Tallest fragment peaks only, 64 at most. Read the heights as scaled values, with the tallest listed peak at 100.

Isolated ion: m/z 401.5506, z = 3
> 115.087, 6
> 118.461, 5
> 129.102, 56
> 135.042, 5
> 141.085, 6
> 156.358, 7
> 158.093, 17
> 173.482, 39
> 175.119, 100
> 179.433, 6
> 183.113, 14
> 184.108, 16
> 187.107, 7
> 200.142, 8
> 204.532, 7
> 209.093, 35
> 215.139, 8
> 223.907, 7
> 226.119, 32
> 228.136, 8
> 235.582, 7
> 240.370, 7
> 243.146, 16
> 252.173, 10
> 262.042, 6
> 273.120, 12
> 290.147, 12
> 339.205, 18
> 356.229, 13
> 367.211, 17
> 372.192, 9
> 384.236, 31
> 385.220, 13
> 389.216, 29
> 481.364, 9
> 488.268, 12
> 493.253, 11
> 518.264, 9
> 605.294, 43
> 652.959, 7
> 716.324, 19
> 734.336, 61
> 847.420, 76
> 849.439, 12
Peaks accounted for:
| m/z | ion |
|---|---|
| 175.12 | y1 |
| 290.15 | y2 |
| 389.22 | y3 |
| 518.26 | y4 |
| 605.29 | y5 |
| 734.34 | y6 |
| 847.42 | y7 |
| 488.27 | y8++ |
| 228.14 | b2 |
| 356.23 | b3 |
| 158.09 | y1-NH3 |
| 273.12 | y2-NH3 |
| 372.19 | y3-NH3 |
| 716.32 | y6-H2O |
| 339.21 | b3-NH3 |
| 200.14 | a2 |
| 243.15 | int NK |
Candidate peptides:
#1 INKLQ[+0.9840]SEVDR 99%
Modified residues: deamidation on Q5
Chemical formula: C50H87N15O19
Calculated monoisotopic mass: 1201.6303 Da
Backbone bonds with an ion: 8 of 9
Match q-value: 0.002
From protein: Uncharacterized protein (MEDL_48358, A0A8S3TQ41)
Residues: 245-254
Precursor neutral mass: 1201.630 Da

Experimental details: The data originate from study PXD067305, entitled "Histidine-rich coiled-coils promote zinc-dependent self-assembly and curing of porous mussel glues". Organism: Mytilus edulis. Gel bands reduced with DTT, alkylated with iodoacetic acid, trypsin digested; nano-LC on Acclaim PepMap C18, 3 h 2-35% acetonitrile gradient; Orbitrap Fusion, MS1 120,000 resolution, HCD MS2 at top speed. Protease used: trypsin. Data were collected on Orbitrap Fusion.